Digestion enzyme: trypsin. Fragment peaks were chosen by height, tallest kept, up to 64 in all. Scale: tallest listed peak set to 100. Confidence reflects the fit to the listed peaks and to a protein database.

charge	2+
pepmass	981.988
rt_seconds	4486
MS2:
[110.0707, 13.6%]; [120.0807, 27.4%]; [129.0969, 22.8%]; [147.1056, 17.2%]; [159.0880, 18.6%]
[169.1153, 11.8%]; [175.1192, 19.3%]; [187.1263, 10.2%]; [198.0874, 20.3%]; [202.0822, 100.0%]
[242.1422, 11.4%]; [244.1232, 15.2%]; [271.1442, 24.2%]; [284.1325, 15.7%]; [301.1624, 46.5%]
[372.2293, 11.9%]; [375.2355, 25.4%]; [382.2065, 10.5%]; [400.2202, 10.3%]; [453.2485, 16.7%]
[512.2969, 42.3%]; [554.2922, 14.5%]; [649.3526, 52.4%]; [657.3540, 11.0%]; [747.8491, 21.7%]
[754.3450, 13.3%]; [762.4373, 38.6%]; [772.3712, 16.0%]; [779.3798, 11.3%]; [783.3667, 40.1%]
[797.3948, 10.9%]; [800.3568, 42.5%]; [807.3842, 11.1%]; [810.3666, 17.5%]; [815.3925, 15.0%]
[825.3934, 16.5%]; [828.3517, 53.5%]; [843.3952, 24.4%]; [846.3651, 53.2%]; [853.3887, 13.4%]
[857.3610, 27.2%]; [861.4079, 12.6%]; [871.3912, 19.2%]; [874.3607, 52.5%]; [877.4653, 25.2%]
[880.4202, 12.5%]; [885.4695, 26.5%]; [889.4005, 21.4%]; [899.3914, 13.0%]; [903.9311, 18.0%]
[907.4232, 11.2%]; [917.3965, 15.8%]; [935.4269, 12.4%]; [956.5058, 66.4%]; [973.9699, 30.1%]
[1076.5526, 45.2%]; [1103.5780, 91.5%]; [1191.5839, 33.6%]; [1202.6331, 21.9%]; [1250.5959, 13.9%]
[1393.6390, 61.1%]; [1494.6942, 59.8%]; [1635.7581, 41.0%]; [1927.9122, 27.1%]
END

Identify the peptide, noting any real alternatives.
GTGLAATAEDAQDIHHSIR
Conf.: almost certain

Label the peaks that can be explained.
175.12: y1+, 375.24: y3+, 512.30: y4+, 649.35: y5+, 762.44: y6+, 877.47: y7+, 1076.55: y9+, 1191.58: y10+, 400.22: b5+, 198.09: b3-H2O+, 382.21: b5-H2O+, 453.25: b6-H2O+, 554.29: b7-H2O+, 110.07: H immonium

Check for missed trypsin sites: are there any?
No site was missed.